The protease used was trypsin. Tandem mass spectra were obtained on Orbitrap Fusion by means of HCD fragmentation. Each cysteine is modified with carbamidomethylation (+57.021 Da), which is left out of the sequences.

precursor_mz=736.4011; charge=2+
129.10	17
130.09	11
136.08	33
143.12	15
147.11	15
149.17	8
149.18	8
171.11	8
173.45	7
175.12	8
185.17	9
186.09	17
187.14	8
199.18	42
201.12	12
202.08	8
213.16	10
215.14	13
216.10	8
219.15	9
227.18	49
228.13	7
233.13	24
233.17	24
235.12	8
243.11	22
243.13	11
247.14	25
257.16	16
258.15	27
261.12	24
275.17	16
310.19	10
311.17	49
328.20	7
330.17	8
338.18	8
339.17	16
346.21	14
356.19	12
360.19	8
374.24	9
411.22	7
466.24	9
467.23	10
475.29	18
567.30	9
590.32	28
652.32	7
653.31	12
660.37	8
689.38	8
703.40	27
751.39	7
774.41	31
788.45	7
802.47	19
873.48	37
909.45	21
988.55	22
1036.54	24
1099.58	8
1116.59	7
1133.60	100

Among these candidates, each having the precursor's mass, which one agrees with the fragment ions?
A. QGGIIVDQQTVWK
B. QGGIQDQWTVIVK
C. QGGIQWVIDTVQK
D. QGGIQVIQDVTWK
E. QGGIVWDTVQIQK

Candidate C. Matching b and y ions: 5 for A, 6 for B, 11 for C, 6 for D and 6 for E.

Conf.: 99%
Marked peaks: 147.11 is y1; 275.17 is y2; 374.24 is y3; 475.29 is y4; 590.32 is y5; 703.40 is y6; 802.47 is y7; 988.55 is y8; 186.09 is b2; 243.11 is b3; 356.19 is b4; 129.10 is y1-H2O; 130.09 is y1-NH3; 257.16 is y2-H2O; 258.15 is y2-NH3; 1099.58 is y9-NH3; 338.18 is b4-H2O; 339.17 is b4-NH3; 466.24 is b5-H2O; 467.23 is b5-NH3; 652.32 is b6-H2O; 653.31 is b6-NH3; 751.39 is b7-H2O; 328.20 is a4; 228.13 is int(GGI); 330.17 is int(IDT)
Probably mixed in: LLIPYVNTEIAAR/2 at m/z 736.93, with 175.12 is y1; 227.18 is b2; 660.37 is y6; 774.41 is y7; 873.48 is y8; 1036.54 is y9; 1133.60 is y10